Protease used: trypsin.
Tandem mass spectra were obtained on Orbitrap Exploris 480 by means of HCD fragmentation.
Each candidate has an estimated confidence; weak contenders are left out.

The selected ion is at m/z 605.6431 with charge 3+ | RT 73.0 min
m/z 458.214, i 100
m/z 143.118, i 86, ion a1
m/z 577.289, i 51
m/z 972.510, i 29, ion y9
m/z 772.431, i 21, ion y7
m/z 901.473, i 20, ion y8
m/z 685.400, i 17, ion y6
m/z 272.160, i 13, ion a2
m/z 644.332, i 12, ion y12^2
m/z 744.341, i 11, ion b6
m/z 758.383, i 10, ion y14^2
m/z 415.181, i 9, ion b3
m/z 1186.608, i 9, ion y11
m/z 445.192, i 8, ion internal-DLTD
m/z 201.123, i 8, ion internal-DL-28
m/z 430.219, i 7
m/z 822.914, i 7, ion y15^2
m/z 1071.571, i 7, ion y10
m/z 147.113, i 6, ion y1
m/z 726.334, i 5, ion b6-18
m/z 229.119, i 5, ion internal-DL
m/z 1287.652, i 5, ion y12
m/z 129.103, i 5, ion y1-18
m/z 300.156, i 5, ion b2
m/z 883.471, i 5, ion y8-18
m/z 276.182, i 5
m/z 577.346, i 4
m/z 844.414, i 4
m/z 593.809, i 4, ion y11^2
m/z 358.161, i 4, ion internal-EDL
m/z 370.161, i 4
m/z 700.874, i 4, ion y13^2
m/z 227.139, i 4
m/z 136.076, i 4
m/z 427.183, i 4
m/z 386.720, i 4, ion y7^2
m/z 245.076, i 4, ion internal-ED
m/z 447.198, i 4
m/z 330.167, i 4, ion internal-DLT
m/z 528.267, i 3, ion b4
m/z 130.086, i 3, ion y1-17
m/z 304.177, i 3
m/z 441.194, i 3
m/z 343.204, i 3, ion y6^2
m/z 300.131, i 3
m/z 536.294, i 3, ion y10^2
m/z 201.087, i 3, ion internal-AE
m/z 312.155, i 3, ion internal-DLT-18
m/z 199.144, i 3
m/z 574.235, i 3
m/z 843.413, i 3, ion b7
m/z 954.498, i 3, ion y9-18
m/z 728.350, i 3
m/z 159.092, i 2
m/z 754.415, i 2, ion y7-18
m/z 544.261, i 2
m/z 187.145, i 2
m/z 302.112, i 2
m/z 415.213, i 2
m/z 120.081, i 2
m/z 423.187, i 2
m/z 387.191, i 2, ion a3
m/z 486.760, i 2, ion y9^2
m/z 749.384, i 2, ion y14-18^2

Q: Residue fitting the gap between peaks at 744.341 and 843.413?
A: The residue mass of valine (V) is 99.068, which matches the gap of 99.072.

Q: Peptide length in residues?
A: The peptide has 16 residues.

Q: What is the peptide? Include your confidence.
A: (+57.02)-IEDLTDVAESPLRGDK
P(correct): 0.85
Lower-ranked matches: n/a

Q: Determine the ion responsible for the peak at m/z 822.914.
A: m/z 822.914 is identified as y15^2, representing the last 15 residues (EDLTDVAESPLRGDK), charge 2+.